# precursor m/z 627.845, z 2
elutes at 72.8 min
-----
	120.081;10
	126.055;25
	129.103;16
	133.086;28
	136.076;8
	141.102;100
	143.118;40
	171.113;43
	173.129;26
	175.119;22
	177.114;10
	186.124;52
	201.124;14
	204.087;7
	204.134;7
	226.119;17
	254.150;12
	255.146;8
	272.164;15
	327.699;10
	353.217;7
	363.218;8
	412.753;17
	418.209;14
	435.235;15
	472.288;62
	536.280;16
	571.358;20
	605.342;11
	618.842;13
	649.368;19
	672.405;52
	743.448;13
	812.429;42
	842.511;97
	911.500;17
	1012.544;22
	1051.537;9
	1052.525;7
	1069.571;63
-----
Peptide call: (cam)-KGTVYLTPYR
Confidence in the match: likely
Other candidates: K(cam)GTVYLTPYR (long shot)
The site of the modification is ambiguous.
Protein: WW domain-binding protein 2 (WBP2, Q969T9)
Protein positions: 47-56
Species: Homo sapiens
Labelled peaks for the leading candidate: 1069.571 (y9) | 186.124 (b1) | 812.429 (y6) | 175.119 (y1) | 1012.544 (y8) | 649.368 (y5) | 226.119 (b2-NH3) | 911.500 (y7) | 536.280 (y4) | 435.235 (y3) | 418.209 (y3-NH3) | 618.842 (p-H2O^2+) | 136.076 (imm(Y))

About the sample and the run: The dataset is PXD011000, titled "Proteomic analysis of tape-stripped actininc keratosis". The biological material was derived from Homo sapiens. Sample conditions: material: skin stratum corneum (tape strip); clinical group: actinic keratosis lesion. The peptides come from proteins digested with trypsin. Spectra from Q Exactive, fragmentation method HCD.